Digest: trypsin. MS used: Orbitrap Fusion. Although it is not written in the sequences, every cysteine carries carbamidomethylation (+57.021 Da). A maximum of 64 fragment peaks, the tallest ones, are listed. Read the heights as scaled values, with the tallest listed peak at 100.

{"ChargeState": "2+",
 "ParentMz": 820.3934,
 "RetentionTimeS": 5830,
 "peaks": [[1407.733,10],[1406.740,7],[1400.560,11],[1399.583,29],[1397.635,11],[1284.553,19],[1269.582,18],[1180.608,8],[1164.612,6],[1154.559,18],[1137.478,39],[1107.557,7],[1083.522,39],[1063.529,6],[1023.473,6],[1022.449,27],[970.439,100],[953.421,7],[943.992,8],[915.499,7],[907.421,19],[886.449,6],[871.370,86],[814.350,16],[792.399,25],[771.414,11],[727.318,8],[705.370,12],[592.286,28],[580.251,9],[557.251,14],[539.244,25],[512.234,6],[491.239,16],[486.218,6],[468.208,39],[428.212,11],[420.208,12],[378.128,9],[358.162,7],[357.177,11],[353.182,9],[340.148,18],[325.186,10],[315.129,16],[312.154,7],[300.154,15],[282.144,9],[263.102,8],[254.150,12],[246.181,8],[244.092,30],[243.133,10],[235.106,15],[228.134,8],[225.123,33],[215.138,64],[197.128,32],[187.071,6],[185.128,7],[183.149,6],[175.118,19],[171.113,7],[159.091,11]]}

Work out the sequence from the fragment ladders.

Precursor at m/z 820.3934 and 2+, hence neutral mass 1638.772 Da.

y ladder (C-terminus first), start = water + proton (19.018):
y1 175.118: +156.100 = R
y? 580.251: +405.133 = unidentified residues
y? 727.318: +147.067 = F
y? 814.350: +87.032 = S
y? 871.370: +57.020 = G
y? 970.439: +99.069 = V
y? 1083.522: +113.083 = L/I
y? 1154.559: +71.037 = A
y? 1269.582: +115.023 = D
y? 1397.635: +128.053 = tentatively Q, or A + G, order unknown
Delta mass, final y ion to intact peptide (MH+): 242.14 = tentatively E + L/I, or K + N, order unknown

b-ion series, N-terminus onward, starting at 1.007 (a proton):
b2 243.133: +242.126 = tentatively E + L/I, or K + N, order unknown
b3 300.154: +57.021 = G
b? 486.218: +186.064 = tentatively W, or A + D, or E + G, order unknown
b? 557.251: +71.033 = A

Joining the ladders at b 300.154 and y 1269.582: 71.05 = A

Reading, N- to C-terminus: {242.126}GADALVGSF{405.133}R (unresolved stretches are given as masses). Mass does not tell L from I, so L stands for either.

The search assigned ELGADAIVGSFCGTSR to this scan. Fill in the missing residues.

Gap 242.126 -> EL (242.127)
Gap 405.133 -> C[+57.0215]GTS (405.132)
Calculated mass 1638.767 Da; observed 1638.772 Da.

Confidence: 99%
What each peak is:
int. LG 171.113
y_1+ 175.118
int. AI 185.128
int. AD 187.071
a_2+ 215.138
b_2-H2O+ 225.123
int. SF 235.106
b_2+ 243.133
int. GAD 244.092
b_3-H2O+ 282.144
b_3+ 300.154
int. GADA 315.129
b_4-H2O+ 353.182
int. LGAD 357.177
b_5-H2O+ 468.208
b_5+ 486.218
b_6-H2O+ 539.244
b_6+ 557.251
y_5+ 580.251
y_6+ 727.318
y_7+ 814.350
y_8+ 871.370
y_9+ 970.439
y_10+ 1083.522
y_11+ 1154.559
y_12+ 1269.582
y_14+ 1397.635
Another precursor seems to contribute: ELDFDDDSLTANMR, 2+, precursor 821.35. Ions: b_3+ 358.162, y_4+ 491.239, y_5+ 592.286, y_6+ 705.370, y_7+ 792.399, y_9+ 1022.449, y_10+ 1137.478, y_11+ 1284.553, y_12+ 1399.583